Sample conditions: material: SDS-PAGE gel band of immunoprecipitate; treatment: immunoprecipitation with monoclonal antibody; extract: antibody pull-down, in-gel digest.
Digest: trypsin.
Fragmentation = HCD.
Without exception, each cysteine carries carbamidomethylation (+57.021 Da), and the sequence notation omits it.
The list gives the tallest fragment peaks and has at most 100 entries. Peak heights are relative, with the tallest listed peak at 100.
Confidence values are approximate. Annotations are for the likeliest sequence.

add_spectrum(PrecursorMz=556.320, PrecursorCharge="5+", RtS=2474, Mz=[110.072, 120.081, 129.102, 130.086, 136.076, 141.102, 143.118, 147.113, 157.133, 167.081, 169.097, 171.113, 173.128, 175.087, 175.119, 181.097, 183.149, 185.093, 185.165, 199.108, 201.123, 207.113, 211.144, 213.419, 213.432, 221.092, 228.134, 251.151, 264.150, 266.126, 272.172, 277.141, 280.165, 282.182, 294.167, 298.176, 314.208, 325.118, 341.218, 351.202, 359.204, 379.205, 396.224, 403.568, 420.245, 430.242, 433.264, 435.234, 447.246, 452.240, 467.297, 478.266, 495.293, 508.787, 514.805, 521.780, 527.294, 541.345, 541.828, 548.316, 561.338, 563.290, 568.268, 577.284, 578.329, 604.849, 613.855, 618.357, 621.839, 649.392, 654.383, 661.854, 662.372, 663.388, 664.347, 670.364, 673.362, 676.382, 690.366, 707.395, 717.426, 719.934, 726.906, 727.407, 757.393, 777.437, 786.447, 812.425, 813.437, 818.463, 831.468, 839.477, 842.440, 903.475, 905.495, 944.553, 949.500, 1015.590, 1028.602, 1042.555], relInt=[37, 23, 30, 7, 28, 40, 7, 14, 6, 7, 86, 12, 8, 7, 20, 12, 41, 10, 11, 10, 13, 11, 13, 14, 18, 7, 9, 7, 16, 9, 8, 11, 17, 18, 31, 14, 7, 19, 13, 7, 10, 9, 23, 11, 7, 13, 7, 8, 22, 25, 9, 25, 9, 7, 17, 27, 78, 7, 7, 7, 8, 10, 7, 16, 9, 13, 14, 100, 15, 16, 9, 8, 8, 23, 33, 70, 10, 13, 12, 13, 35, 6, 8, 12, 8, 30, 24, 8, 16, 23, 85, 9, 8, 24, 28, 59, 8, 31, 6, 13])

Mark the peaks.
y1 +R	175.119
y2 +P	272.172
y3 +S	359.204
y4 +A	430.242
y5 +P	527.294
y5^2+	264.150
y6 +H	664.347
y7 +L	777.437
y8 +Q	905.495
y9 +H	1042.555
y9^2+	521.780
y11^2+ +SI	621.839
y12^2+ +P	670.364
y12^3+	447.246
y13^2+ +L	726.906
b2 +HR	294.167
b5 +PGE	577.284
b6 +L	690.366
b7 +K	818.463
b9 +PL	1028.602
b9^2+	514.805
b11^2+ +PT	613.855
b12^2+ +V	663.388
b13^2+ +L	719.934
y4-17^2+	207.113
y12-17^2+	661.854
b2-17	277.141
b11-18^2+	604.849
b12-18^2+	654.383
a6	662.372
PTV-18 internal	280.165
PTV internal	298.176
TVL internal	314.208
PSIH internal	435.234
PSIHQ internal	563.290
PSIHQL internal	676.382
imm. H	110.072
y13^2+ isotope	727.407

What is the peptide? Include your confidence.
1. HRPGELKPLPTVLPSIHQLHPASPR, 0.99

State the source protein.
HAUS augmin-like complex subunit 5 (HAUS5, O94927, Homo sapiens), residues 465 to 489.